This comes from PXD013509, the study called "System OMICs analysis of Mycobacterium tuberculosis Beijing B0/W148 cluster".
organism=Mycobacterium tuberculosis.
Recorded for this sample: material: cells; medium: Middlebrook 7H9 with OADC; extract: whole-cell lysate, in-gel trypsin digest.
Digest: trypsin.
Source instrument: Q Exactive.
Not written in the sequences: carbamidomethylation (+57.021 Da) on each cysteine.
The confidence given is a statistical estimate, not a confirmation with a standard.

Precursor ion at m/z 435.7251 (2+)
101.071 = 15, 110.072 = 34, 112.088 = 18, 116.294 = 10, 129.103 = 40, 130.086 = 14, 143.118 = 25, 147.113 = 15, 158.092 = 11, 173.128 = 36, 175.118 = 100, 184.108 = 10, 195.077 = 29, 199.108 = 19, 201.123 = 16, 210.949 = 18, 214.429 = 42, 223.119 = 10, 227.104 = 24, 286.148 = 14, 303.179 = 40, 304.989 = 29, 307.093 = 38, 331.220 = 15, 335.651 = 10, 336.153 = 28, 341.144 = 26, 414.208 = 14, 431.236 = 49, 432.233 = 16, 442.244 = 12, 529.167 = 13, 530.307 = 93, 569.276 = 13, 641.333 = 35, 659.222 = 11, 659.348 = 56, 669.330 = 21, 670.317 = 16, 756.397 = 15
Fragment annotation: 175.118 is y1 +R, 303.179 is y2 +Q, 431.236 is y3 +Q, 530.307 is y4 +V, 659.348 is y5 +E, 756.397 is y6 +P, 341.144 is b3 +NPE, 158.092 is y1-NH3, 286.148 is y2-NH3, 414.208 is y3-NH3, 641.333 is y5-H2O, 195.077 is b2-NH3, 184.108 is a2, 199.108 is internal PE-CO, 227.104 is internal PE, 101.071 is immonium Q, 112.088 is immonium R-NH3
Sequence: NPEVQQR (99%)
Chemical formula: C35H59N13O13
Explained intensity: 54%